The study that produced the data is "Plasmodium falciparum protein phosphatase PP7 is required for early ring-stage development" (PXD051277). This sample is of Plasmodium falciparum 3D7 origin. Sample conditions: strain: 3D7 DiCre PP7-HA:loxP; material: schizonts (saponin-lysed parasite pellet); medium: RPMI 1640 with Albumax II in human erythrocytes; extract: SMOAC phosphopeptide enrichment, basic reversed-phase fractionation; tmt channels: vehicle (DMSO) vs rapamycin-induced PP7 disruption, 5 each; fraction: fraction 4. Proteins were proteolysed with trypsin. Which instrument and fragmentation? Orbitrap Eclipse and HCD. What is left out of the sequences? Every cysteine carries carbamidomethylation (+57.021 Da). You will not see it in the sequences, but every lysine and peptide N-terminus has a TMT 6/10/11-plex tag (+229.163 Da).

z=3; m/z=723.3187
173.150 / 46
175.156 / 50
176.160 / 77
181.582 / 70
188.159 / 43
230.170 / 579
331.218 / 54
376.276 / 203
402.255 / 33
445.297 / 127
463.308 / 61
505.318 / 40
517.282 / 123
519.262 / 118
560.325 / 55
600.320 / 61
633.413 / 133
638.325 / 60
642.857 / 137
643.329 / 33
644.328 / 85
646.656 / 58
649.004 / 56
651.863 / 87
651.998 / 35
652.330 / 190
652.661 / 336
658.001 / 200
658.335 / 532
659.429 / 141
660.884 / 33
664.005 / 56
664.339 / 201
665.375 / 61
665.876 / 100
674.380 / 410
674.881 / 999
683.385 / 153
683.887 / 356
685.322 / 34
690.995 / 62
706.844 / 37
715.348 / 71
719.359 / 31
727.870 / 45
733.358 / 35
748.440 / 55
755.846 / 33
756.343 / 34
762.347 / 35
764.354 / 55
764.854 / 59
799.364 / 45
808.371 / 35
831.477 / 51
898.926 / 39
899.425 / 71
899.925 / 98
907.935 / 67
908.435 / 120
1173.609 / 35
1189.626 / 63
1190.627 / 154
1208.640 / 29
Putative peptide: SSDNERGPS[Phospho]RDDS[Phospho]K [fairly high]
Modifications: phosphorylation on S9 and phosphorylation on S13
Elemental formula: C74[13C]8H138N24[15N]2O38P2
Precursor mass error: -0.3 ppm
Precursor neutral mass: 2166.934 Da
Peaks accounted for:
cleaved tag	230.170
y1	376.276
y2-H3PO4	445.297
b3	519.262
y3-H3PO4	560.325
b11-H3PO4 2+	706.844
b5	762.347
b12-H3PO4 2+	764.354
b12-H3PO4 2+ 13C	764.854